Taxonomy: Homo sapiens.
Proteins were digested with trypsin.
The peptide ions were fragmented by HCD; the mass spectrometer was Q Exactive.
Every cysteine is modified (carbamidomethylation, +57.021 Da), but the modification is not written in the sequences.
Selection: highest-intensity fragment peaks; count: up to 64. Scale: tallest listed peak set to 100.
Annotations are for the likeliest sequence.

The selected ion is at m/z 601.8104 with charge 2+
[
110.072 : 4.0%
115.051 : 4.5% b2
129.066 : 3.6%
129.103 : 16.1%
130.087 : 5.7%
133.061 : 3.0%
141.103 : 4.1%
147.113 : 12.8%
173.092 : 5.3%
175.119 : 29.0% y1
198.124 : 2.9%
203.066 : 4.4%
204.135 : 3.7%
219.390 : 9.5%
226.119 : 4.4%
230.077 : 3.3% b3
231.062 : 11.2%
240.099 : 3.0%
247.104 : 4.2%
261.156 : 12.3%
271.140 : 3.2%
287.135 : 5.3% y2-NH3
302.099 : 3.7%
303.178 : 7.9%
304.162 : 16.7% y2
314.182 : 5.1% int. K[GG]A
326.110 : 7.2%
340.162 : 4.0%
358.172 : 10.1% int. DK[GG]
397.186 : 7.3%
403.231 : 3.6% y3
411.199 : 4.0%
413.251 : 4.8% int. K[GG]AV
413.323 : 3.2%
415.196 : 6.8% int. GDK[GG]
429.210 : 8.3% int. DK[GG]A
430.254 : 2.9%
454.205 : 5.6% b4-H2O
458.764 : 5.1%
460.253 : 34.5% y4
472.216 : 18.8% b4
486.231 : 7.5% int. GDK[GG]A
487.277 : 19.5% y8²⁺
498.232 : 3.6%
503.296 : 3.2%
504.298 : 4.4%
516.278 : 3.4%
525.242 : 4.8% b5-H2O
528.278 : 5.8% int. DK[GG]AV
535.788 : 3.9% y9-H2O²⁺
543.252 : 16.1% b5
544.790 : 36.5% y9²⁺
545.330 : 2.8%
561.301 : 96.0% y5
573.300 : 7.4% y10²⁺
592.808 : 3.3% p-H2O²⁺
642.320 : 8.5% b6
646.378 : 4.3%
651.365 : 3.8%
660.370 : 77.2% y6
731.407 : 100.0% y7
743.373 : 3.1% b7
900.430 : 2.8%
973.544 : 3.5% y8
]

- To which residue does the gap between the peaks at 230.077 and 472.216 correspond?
  gap=242.139; residue=lysine (K) with a diglycine remnant of ubiquitin; residue mass=242.138

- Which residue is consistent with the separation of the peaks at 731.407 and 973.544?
  For a gap of 242.137, the match is lysine (K) with a diglycine remnant of ubiquitin, with residue mass 242.138.

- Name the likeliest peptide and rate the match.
  1. GGDK[GG]AVTGVER [very high]

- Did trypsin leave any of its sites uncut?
  No missed cleavages.

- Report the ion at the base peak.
  Identity of m/z 731.407: y7 - the last 7 residues (AVTGVER), charge 1+.